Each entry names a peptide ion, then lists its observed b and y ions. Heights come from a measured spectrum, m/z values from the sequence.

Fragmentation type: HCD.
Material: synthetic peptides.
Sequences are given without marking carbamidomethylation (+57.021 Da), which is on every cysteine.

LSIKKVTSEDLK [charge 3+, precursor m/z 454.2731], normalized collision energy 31
147.113 [500] y1
201.123 [350] b2
260.197 [999] y2
335.237 [30] b6++
375.224 [60] y3
460.258 [60] y8++
493.798 [30] b9++
504.266 [50] y4
524.306 [400] y9++
551.311 [569] b10++
570.397 [50] b5
580.848 [240] y10++
591.298 [210] y5
607.853 [30] b11++
624.364 [789] y11++
669.466 [30] b6
692.346 [260] y6
791.415 [190] y7
919.509 [210] y8
1047.604 [30] y9
1101.615 [40] b10

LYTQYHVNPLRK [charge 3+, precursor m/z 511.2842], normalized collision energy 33
147.113 [10] y1
257.179 [20] y4++
277.155 [130] b2
303.214 [30] y2
378.202 [10] b3
416.298 [20] y3
432.264 [170] y7++
513.351 [250] y4
513.796 [240] y8++
577.825 [90] y9++
627.394 [380] y5
628.349 [999] y10++
709.881 [430] y11++
726.462 [300] y6
863.521 [250] y7
1026.584 [170] y8
1154.643 [10] y9

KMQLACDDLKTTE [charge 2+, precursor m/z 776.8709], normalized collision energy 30
148.060 [237] y1
249.108 [473] y2
260.143 [263] b2
350.156 [289] y3
388.201 [395] b3
478.251 [578] y4
481.707 [26] b8++
501.285 [421] b4
572.323 [395] b5
591.335 [395] y5
602.297 [105] b10++
647.303 [26] y11++
652.820 [921] b11++
703.344 [368] b12++
706.362 [131] y6
712.823 [53] y12++
732.353 [158] b6
821.389 [105] y7
847.380 [263] b7
962.407 [842] b8
981.419 [237] y8
1052.456 [342] y9
1075.491 [999] b9
1165.541 [210] y10
1203.586 [473] b10
1293.599 [105] y11
1304.634 [53] b11
1424.640 [105] y12

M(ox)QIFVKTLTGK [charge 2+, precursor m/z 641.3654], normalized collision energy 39
147.113 [290] y1
204.134 [559] y2
276.101 [999] b2
305.182 [609] y3
389.185 [749] b3
418.266 [250] y4
447.276 [40] y8++
519.314 [569] y5
536.254 [80] b4
647.409 [509] y6
746.477 [320] y7
864.465 [40] b7
893.545 [599] y8
1006.630 [300] y9

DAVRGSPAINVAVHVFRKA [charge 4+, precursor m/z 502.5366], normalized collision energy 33
187.071 [70] b2
218.150 [40] y2
293.651 [90] b6++
342.177 [170] b7++
374.251 [40] y3
377.696 [60] b8++
379.227 [280] y6++
418.587 [20] y11+++
428.761 [120] y7++
434.238 [30] b9++
442.241 [20] b4
464.280 [310] y8++
474.617 [90] y13+++
491.259 [10] b10++
499.262 [30] b5
513.814 [260] y9++
521.319 [180] y4
540.793 [10] b11++
570.835 [869] y10++
574.669 [20] y16+++
576.312 [130] b12++
586.294 [460] b6
607.692 [130] y17+++
620.388 [210] y5
627.378 [360] y11++
631.371 [30] y18+++
662.896 [130] y12++
694.376 [10] b14++
711.422 [70] y13++
754.384 [999] b8
757.447 [350] y6
856.515 [130] y7
867.468 [90] b9
927.552 [170] y8
981.511 [30] b10
1026.621 [20] y9
1140.664 [10] y10

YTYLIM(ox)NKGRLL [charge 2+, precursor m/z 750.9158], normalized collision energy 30
132.102 [50] y1
265.118 [569] b2
401.287 [110] y3
424.245 [120] y7++
428.182 [629] b3
458.309 [519] y4
480.787 [270] y8++
537.329 [320] y9++
541.266 [450] b4
586.404 [180] y5
618.860 [999] y10++
628.826 [400] b10++
654.350 [80] b5
669.384 [490] y11++
685.368 [200] b11++
700.446 [509] y6
847.482 [829] y7
960.566 [699] y8
1073.650 [330] y9
1236.713 [280] y10

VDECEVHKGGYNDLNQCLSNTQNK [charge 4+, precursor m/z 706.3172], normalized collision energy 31
147.113 [80] y1
215.103 [260] b2
261.156 [220] y2
344.145 [90] b3
389.214 [100] y3
402.714 [10] y7++
482.729 [20] y8++
490.262 [200] y4
501.877 [80] b13+++
504.176 [40] b4
527.735 [10] b9++
556.245 [10] b10++
577.586 [40] b15+++
604.305 [240] y5
620.272 [60] b16+++
633.218 [90] b5
637.777 [20] b11++
673.616 [20] b17+++
691.337 [999] y6
694.799 [70] b12++
732.287 [40] b6
752.312 [679] b13++
778.336 [20] b20+++
804.421 [470] y7
808.854 [220] b14++
865.876 [240] b15++
869.346 [60] b7
908.398 [10] y23+++
929.905 [150] b16++
964.452 [330] y8
997.441 [40] b8
1009.920 [30] b17++
1054.462 [20] b9
1092.510 [50] y9
1111.484 [30] b10
1206.553 [20] y10
1274.547 [20] b11
1388.590 [20] b12

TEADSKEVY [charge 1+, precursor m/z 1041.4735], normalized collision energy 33
182.081 [40] y1
231.098 [340] b2
302.135 [130] b3
417.162 [190] b4
504.194 [200] b5
538.287 [150] y4
625.319 [100] y5
632.289 [190] b6
761.331 [999] b7
811.383 [50] y7
860.400 [519] b8

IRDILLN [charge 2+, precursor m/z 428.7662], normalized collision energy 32
133.061 [839] y1
246.145 [90] y2
270.192 [30] b2
385.219 [160] b3
498.303 [360] b4
611.388 [999] b5
724.472 [370] b6

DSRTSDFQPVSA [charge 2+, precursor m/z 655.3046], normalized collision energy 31
177.087 [210] y2
359.167 [10] b3
373.208 [310] y4
405.175 [90] b7++
469.204 [190] b8++
517.731 [130] b9++
547.247 [20] b5
567.265 [20] b10++
610.781 [10] b11++
662.274 [180] b6
809.342 [140] b7
937.401 [999] b8
1133.522 [120] b10

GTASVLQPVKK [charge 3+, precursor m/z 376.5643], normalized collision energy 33
147.113 [280] y1
159.076 [290] b2
236.168 [40] y4++
275.208 [420] y2
300.197 [30] y5++
356.739 [30] y6++
374.276 [90] y3
449.790 [30] y8++
471.329 [999] y4
599.388 [60] y5
712.472 [310] y6
811.540 [50] y7
898.572 [30] y8

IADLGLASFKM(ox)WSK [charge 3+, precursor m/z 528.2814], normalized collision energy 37
147.113 [360] y1
185.128 [825] b2
234.145 [395] y2
300.155 [488] b3
420.224 [314] y3
465.231 [186] y7++
470.261 [256] b5
500.750 [256] y8++
557.292 [163] y9++
567.260 [465] y4
585.802 [465] y10++
642.344 [302] y11++
695.354 [256] y5
699.858 [197] y12++
735.376 [209] y13++
842.423 [325] y6
929.455 [813] y7
1000.492 [999] y8
1113.576 [116] y9
1170.598 [325] y10

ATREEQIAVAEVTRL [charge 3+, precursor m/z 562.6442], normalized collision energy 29
132.102 [180] y1
173.092 [50] b2
244.663 [20] y4++
288.203 [50] y2
329.193 [30] b3
358.172 [190] b6++
389.251 [150] y3
394.237 [30] y7++
414.714 [270] b7++
450.233 [270] b8++
458.236 [20] b4
488.319 [340] y4
499.767 [80] b9++
535.285 [40] b10++
587.278 [70] b5
617.362 [579] y5
688.399 [999] y6
715.337 [559] b6
777.915 [110] b14++
787.467 [629] y7
828.421 [240] b7
858.504 [250] y8
899.458 [539] b8
971.588 [20] y9
998.527 [110] b9
1069.564 [30] b10
1198.606 [30] b11